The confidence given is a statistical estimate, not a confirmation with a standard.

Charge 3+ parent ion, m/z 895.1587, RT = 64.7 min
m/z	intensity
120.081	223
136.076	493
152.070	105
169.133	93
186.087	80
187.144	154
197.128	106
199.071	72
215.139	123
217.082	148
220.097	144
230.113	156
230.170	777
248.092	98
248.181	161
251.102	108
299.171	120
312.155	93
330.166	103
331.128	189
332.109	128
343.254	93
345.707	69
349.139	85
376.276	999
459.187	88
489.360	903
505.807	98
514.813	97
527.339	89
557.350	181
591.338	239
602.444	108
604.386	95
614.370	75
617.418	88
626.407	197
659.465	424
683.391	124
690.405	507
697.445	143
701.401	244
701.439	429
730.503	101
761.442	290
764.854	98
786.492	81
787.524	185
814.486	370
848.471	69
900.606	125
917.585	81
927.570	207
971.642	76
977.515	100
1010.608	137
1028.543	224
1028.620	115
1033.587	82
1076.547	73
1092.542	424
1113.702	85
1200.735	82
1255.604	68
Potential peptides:
1. (+229.16)-M(+15.99)TLVASEDYGDTLAAIQGLLK(+229.16) (99%)
PTMs: a TMT 6/10/11-plex tag on the N-terminus, oxidation on M1 and a TMT 6/10/11-plex tag on K21
Calculated mass: 2682.4556 Da
Cleavages seen: 14 of 20
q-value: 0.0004
Order taken from the database: M1-L3, G10-A14
Explained peaks: 376.28 [y(1)]; 489.36 [y(2)]; 230.17 [intact tag]; 690.41 [b(4)]; 136.08 [Y immonium]; 659.47 [y(4)]; 1092.54 [b(8)]; 761.44 [b(5)]; 591.34 [b(3)]; 1028.54 [b(8)-CH4SO]; 626.41 [b(4)-CH4SO]; 787.52 [y(5)]; 187.14 [int(TL-CO)]; 217.08 [int(SE)]; 697.45 [b(5)-CH4SO]; 332.11 [int(SED)]; 900.61 [y(6)]; 215.14 [int(TL)]; 299.17 [int(IQG)]; 602.44 [y(3)]; 197.13 [int(TL-H2O)]; 330.17 [int(DTL)]; 977.52 [b(7)]; 312.16 [int(DTL-H2O)]; 527.34 [b(3)-CH4SO]; 186.09 [int(QG)]; 971.64 [y(7)]; 199.07 [int(SE-H2O)]; 848.47 [b(6)]; 1255.60 [b(9)]

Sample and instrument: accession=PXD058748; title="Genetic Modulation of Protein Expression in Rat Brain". Species sampled: Rattus norvegicus. Sample details: material: whole brain. Cleavage enzyme: trypsin. MS2 spectra: HCD, acquired on Orbitrap Fusion.